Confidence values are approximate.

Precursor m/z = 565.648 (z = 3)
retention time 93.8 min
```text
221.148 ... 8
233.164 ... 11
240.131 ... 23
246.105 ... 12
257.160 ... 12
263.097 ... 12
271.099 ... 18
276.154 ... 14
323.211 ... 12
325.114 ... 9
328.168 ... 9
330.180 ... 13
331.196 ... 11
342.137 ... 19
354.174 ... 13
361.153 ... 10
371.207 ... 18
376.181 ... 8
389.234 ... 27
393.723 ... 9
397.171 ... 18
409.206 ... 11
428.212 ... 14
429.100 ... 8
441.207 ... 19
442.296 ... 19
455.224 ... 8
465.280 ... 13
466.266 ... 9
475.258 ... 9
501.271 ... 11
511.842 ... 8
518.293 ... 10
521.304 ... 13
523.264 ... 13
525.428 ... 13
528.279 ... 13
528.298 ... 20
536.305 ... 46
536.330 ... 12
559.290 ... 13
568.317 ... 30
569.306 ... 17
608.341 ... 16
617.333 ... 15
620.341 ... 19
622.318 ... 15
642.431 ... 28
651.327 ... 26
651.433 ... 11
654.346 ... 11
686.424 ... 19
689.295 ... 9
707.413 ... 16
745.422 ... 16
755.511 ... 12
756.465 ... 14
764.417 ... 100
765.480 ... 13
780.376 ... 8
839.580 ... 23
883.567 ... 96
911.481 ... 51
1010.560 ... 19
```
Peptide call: IINSGTVVFLDFLEK - near certain
Mods: none; Formula: C80H127N17O23; Monoisotopic mass: 1693.9291 Da; Matched intensity: 28%; Bonds covered: 7 of 14; Residues whose order the peaks leave open: I1-V7, E14-K15
Peak assignments: 764.42 -> y6+ | 911.48 -> y7+ | 536.31 -> y4+ | 389.23 -> y3+ | 651.33 -> y5+ | 1010.56 -> y8+ | 276.15 -> y2+ | 323.21 -> b3-H2O+ | 246.11 -> SGT internal | 518.29 -> y4-H2O+

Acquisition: Digestion of the proteins employed trypsin. The mass spectrometer was timsTOF Pro.